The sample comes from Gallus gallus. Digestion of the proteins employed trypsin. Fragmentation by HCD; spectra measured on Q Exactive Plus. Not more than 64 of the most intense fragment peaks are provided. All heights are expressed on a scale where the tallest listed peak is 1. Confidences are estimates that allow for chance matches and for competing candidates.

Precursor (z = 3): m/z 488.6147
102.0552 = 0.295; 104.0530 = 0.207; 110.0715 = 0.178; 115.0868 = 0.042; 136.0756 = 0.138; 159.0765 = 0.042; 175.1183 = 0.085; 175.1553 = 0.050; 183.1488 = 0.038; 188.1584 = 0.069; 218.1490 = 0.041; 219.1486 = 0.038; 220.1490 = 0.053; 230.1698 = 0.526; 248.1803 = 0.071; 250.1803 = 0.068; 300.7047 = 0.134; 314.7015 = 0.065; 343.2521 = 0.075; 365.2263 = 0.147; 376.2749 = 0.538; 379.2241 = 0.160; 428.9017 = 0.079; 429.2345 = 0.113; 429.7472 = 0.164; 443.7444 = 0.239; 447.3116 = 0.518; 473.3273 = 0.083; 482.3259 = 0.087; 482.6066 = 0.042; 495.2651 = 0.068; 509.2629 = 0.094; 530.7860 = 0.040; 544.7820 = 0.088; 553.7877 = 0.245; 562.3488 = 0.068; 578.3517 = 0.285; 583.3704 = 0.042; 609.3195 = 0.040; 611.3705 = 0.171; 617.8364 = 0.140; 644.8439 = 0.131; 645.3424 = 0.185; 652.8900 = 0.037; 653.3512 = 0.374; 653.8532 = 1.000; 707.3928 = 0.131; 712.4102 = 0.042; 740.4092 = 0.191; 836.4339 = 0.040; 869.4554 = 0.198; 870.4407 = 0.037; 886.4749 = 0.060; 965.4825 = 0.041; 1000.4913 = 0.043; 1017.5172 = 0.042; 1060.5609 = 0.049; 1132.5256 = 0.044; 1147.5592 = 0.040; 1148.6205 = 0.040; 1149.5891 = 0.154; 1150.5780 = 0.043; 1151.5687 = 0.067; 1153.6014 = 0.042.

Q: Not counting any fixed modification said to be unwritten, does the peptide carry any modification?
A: Yes. What should be reported: a TMT 6/10/11-plex tag on the N-terminus and a TMT 6/10/11-plex tag on K8.

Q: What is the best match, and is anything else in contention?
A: [+229.1629]-IREEEMAK[+229.1629]
Probability correct: 99%
Alternatives: n/a

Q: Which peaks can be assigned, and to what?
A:
376.2749 → y1
230.1698 → tag ion
447.3116 → y2
102.0552 → immonium E
578.3517 → y3
443.7444 → b5(2+)
104.0530 → immonium M
869.4554 → b5-NH3
740.4092 → b4-NH3
611.3705 → b3-NH3
379.2241 → b4(2+)
707.3928 → y4
509.2629 → b6(2+)
544.7820 → b7(2+)
482.3259 → b2-NH3
343.2521 → b1
250.1803 → b2(2+)
314.7015 → b3(2+)
886.4749 → b5
1000.4913 → b6-NH3
482.6066 → precursor-H2O(3+)
1017.5172 → b6
965.4825 → y6
836.4339 → y5